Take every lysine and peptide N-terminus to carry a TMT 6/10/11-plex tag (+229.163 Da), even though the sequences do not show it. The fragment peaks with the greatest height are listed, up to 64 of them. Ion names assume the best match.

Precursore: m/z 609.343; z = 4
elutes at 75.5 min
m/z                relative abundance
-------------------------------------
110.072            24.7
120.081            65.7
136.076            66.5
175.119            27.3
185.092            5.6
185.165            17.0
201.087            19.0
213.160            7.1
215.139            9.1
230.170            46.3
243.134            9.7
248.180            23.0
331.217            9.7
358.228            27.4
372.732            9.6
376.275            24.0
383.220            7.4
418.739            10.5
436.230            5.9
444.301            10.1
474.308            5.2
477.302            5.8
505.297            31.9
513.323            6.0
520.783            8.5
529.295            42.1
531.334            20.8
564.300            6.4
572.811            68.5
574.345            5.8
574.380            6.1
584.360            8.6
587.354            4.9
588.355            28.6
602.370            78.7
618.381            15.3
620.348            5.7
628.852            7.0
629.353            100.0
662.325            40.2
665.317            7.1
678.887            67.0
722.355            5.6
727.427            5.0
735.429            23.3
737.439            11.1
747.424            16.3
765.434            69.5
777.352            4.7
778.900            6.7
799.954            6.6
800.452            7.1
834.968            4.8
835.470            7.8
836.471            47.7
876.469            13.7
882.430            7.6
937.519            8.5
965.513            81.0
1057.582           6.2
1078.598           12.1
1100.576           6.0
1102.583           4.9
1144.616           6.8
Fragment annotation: y1+ (376.275), y3+ (588.355), y4++ (372.732), y7+ (1057.582), y7++ (529.295), y8+ (1144.616), y8++ (572.811), y9++ (629.353), y10++ (678.887), y11++ (735.429), y12++ (799.954), y13++ (835.470), b1+ (331.217), b2+ (444.301), b3+ (531.334), b4+ (602.370), b5+ (765.434), b6+ (836.471), b7+ (965.513), b8+ (1078.598), y4-NH3+ (727.427), y7-NH3++ (520.783), y8-NH3++ (564.300), y9-H2O++ (620.348), b3-H2O+ (513.323), b4-H2O+ (584.360), b5-H2O+ (747.424), a4+ (574.380), a5+ (737.439), a7+ (937.519), SP internal (185.092), LV-CO internal (185.165), AE internal (201.087), LV internal (213.160), EL-CO internal (215.139), EL internal (243.134), imm Y (136.076), whole tag (230.170), y12++ isotope (800.452)
Assignment: TLSAYAELVISPSERPDK
Match probability: 0.99
Modifications: only the fixed ones; Elemental formula: C103[13C]8H182N24[15N]2O34; Monoisotopic mass: 2433.3521 Da; Matched intensity: 73%; Bonds covered: 14 of 17; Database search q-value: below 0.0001; Protein's organism: Equus caballus; Neutral mass: 2433.343 Da; Residues whose order the peaks leave open: P12-E14, P16-D17

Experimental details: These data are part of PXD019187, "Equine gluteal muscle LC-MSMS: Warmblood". Organism of origin: Equus caballus. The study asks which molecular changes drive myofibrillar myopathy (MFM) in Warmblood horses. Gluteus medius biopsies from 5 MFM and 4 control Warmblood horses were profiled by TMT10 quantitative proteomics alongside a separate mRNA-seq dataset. Experimental condition: strain: Warmblood; material: gluteus medius muscle; mixed groups: myofibrillar myopathy and control horses in one TMT10 set; extract: RIPA buffer protein extract, tryptic peptides. Digestion enzyme: trypsin. MS used: Q Exactive HF.